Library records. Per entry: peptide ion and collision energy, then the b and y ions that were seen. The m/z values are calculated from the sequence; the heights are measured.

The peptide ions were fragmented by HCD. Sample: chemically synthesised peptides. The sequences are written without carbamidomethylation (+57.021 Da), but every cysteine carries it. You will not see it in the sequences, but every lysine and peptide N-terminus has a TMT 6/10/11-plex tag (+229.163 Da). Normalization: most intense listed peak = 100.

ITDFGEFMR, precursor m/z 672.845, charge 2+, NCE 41
- 175.119/83 [y1]
- 306.159/11 [y2]
- 343.254/36 [b1]
- 444.302/12 [b2]
- 453.228/36 [y3]
- 559.329/83 [b3]
- 582.270/3 [y4]
- 639.292/10 [y5]
- 706.397/18 [b4]
- 763.419/42 [b5]
- 786.360/100 [y6]
- 892.461/59 [b6]
- 901.387/9 [y7]
- 1002.435/19 [y8]
- 1039.530/9 [b7]

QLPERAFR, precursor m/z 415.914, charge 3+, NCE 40
- 120.081/13 [imm(F)]
- 175.119/40 [y1]
- 275.166/11 [y4 2+]
- 322.187/8 [y2]
- 358.229/100 [b1]
- 388.214/11 [y6 2+]
- 393.224/20 [y3]
- 427.258/9 [b5 2+]
- 444.756/8 [y7 2+]
- 462.777/1 [b6 2+]
- 471.313/40 [b2]
- 549.326/1 [y4]
- 697.408/4 [b4]
- 775.421/5 [y6]
- 888.505/3 [y7]

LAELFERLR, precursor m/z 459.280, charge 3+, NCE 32
- 175.119/35 [y1]
- 222.656/31 [y3 2+]
- 287.177/5 [y4 2+]
- 288.203/10 [y2]
- 343.254/11 [b1]
- 360.711/7 [y5 2+]
- 414.291/29 [b2]
- 417.253/90 [y6 2+]
- 444.304/5 [y3]
- 481.775/3 [y7 2+]
- 517.293/17 [y8 2+]
- 543.334/100 [b3]
- 544.819/33 [b7 2+]
- 573.347/5 [y4]
- 601.361/13 [b8 2+]
- 656.418/35 [b4]
- 720.415/4 [y5]
- 803.486/5 [b5]
- 833.499/1 [y6]
- 932.529/5 [b6]
- 1033.579/1 [y8]

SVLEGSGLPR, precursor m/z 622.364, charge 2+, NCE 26
- 175.119/26 [y1]
- 272.172/32 [y2]
- 317.202/43 [b1]
- 385.256/3 [y3]
- 416.271/44 [b2]
- 442.277/7 [y4]
- 529.355/28 [b3]
- 586.331/94 [y6]
- 658.397/86 [b4]
- 715.373/29 [y7]
- 802.451/11 [b6]
- 828.457/41 [y8]
- 859.472/50 [b7]
- 927.526/28 [y9]
- 972.556/100 [b8]
- 1069.609/11 [b9]